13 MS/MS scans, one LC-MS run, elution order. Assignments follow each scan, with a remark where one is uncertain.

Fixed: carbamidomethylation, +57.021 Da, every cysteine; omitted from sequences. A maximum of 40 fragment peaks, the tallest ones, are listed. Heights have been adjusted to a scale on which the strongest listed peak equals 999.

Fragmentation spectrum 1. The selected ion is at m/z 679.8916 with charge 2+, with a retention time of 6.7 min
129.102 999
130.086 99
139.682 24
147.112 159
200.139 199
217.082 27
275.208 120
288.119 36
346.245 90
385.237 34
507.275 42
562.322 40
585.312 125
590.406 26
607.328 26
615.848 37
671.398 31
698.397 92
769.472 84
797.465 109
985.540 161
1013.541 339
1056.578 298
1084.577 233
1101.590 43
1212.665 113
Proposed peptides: no reliable match

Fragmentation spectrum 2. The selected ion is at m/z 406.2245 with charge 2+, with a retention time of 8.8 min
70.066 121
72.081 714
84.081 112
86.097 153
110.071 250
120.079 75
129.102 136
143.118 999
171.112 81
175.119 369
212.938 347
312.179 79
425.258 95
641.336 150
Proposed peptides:
- VADTLHR, 0.75
- another sequence or form, 0.25
What each peak is:
m/z 143.118: a2
m/z 72.081: immonium V
m/z 175.119: y1
m/z 110.071: immonium H
m/z 86.097: immonium L/I
m/z 641.336: y5
m/z 425.258: y3
m/z 171.112: b2
m/z 312.179: y2

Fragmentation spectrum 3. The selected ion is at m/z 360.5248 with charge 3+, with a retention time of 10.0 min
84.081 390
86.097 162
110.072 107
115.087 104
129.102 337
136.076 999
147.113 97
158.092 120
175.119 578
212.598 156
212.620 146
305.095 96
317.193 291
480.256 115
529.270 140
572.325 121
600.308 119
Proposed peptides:
- VDRSAAYAAR, 0.90
Stretches of unproven order: V1-A5
What each peak is:
m/z 136.076: immonium Y
m/z 175.119: y1
m/z 317.193: y3
m/z 529.270: b5
m/z 158.092: y1-NH3
m/z 600.308: b6
m/z 480.256: y4

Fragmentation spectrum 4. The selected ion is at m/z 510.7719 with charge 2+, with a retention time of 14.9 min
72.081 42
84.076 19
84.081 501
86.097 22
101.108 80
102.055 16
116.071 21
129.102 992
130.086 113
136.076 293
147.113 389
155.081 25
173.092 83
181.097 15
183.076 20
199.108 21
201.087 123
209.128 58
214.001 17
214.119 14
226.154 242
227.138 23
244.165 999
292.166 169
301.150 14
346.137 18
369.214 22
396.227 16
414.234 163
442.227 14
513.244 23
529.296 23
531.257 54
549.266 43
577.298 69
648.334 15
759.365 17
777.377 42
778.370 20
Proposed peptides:
- EAYKGIDPK, 0.90
Stretches of unproven order: E1-A2, Y3-K4, I6-D7
What each peak is:
m/z 244.165: y2
m/z 129.102: y1-H2O
m/z 84.081: immonium K-NH3
m/z 147.113: y1
m/z 136.076: immonium Y
m/z 226.154: y2-H2O
m/z 292.166: internal YK
m/z 414.234: internal KGID
m/z 201.087: b2
m/z 130.086: y1-NH3
m/z 173.092: a2
m/z 101.108: immonium K
m/z 531.257: b5-H2O
m/z 549.266: b5
m/z 777.377: b7
m/z 227.138: y2-NH3
m/z 529.296: y5
m/z 86.097: immonium L/I
m/z 183.076: b2-H2O
m/z 346.137: b3-H2O
m/z 759.365: b7-H2O
m/z 102.055: a1

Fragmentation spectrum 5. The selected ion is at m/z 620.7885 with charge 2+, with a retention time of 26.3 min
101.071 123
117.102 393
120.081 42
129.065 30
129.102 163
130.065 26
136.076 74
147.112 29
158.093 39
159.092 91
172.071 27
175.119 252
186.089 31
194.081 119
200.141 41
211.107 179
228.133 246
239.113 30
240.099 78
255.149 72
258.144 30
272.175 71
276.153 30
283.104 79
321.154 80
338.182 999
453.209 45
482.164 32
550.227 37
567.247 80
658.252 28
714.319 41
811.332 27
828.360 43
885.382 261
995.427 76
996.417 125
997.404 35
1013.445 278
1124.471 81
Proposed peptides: no reliable match

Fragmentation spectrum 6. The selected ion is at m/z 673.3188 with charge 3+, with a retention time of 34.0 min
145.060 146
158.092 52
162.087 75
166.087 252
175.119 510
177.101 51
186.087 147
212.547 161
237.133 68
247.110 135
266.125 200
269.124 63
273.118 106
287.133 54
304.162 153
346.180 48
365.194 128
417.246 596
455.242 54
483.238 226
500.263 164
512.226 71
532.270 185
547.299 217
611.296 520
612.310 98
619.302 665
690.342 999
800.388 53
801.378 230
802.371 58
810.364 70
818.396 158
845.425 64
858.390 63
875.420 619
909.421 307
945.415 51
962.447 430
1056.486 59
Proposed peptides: no confident match

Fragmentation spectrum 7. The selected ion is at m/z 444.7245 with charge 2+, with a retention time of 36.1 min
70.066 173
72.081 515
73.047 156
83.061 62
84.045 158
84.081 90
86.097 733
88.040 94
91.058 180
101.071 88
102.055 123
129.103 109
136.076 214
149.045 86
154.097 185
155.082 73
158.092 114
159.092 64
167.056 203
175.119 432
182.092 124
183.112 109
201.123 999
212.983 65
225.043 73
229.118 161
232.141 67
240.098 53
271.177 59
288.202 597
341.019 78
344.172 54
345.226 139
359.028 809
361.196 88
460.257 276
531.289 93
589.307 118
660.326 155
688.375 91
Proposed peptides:
- DLEQDIR, 0.65
- another sequence or form, 0.35
What each peak is:
m/z 201.123: a2
m/z 86.097: immonium L/I
m/z 288.202: y2
m/z 175.119: y1
m/z 229.118: b2
m/z 84.045: immonium E-H2O
m/z 660.326: y5
m/z 102.055: immonium E
m/z 158.092: y1-NH3
m/z 88.040: a1
m/z 531.289: y4
m/z 101.071: immonium Q
m/z 271.177: y2-NH3

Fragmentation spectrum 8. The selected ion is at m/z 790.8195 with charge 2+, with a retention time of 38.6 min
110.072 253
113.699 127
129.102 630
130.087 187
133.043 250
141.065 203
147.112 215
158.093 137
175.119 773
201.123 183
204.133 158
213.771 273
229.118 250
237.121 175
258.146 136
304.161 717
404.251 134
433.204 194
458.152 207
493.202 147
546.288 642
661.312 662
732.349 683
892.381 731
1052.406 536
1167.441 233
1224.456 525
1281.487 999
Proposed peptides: no confident match

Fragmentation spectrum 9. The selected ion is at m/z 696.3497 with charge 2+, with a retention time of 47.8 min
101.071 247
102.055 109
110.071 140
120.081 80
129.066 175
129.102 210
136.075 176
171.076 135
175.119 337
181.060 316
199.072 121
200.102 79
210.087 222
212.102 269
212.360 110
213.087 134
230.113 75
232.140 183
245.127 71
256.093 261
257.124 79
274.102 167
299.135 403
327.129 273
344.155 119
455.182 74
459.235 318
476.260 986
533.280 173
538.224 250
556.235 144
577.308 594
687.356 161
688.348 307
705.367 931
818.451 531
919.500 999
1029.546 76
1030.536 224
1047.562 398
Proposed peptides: no peptide assigned

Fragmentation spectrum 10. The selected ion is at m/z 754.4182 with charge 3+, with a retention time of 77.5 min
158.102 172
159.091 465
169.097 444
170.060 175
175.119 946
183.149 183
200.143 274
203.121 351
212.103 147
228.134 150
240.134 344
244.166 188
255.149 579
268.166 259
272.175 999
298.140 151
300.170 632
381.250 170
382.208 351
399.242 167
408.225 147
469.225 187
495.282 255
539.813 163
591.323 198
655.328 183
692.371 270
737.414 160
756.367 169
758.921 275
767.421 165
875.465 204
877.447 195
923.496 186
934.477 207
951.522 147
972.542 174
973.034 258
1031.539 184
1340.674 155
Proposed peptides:
- WLVLTDGLGLDREYVISRR, 0.90
Stretches of unproven order: W1-L2, T5-D6, G7-D11, R12-R18
What each peak is:
m/z 272.175: a2
m/z 175.119: y1
m/z 300.170: b2
m/z 159.091: immonium W
m/z 758.921: y13-NH3(2+)
m/z 973.034: y17-NH3(2+)
m/z 875.465: y15(2+)
m/z 923.496: y16-NH3(2+)
m/z 972.542: y17-H2O(2+)
m/z 399.242: b3
m/z 767.421: y13(2+)
m/z 539.813: y8(2+)
m/z 228.134: internal GLG

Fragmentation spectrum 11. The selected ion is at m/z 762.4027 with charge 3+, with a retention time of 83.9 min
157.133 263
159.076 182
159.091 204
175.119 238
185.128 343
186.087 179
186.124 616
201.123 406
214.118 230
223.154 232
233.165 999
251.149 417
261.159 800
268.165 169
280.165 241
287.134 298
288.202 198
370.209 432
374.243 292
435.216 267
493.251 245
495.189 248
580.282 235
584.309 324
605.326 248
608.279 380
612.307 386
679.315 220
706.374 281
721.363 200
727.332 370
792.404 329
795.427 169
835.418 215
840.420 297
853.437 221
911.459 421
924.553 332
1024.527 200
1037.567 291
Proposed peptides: not identified

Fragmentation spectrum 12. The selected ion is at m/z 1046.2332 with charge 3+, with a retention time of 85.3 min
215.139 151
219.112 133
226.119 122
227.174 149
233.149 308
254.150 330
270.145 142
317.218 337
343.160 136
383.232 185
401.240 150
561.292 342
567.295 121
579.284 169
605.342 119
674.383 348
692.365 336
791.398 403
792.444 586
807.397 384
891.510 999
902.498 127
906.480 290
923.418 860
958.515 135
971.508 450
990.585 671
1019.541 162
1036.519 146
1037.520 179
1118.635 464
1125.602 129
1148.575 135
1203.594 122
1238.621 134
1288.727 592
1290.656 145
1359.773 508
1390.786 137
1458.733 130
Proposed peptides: not identified

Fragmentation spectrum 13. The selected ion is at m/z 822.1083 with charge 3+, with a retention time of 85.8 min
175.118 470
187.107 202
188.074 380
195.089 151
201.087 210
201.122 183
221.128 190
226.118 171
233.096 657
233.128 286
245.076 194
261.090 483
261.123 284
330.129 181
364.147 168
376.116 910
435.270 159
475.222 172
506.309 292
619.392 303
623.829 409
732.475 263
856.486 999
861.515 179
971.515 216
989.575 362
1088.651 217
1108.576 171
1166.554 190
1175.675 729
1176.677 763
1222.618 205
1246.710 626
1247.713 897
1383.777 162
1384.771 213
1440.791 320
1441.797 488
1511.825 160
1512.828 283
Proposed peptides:
- LSLPYVDIDLLNHDPLEGLTAR, 0.90
Stretches of unproven order: L1-S2, L3-L11, P15-A21
What each peak is:
m/z 856.486: y8
m/z 175.118: y1
m/z 971.515: y9
m/z 1222.618: y11
m/z 201.122: b2
m/z 1108.576: y10
Another precursor seems to contribute: MEDVAEEFAGHASVQEILAFIR (3+), giving b2 261.090, b3 376.116, y3 435.270, y4 506.309, y5 619.392, y6 732.475, y7 861.515, y8 989.575, y9 1088.651, y10 1175.675, y11 1246.710, y12 1383.777, y13 1440.791, y14 1511.825

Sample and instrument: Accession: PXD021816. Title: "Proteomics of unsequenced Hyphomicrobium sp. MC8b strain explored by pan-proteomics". Organism of origin: Hyphomicrobium sp. MC8b. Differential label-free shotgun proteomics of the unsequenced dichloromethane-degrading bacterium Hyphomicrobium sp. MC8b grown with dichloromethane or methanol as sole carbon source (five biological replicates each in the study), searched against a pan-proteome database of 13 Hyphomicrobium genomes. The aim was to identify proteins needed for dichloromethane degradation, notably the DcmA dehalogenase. The sample: strain: MC8b; material: cells; medium: mineral minimal medium; time: exponential phase; genome: PRJEB40967. For digestion, trypsin was used. Acquisition instrument: Q Exactive HF.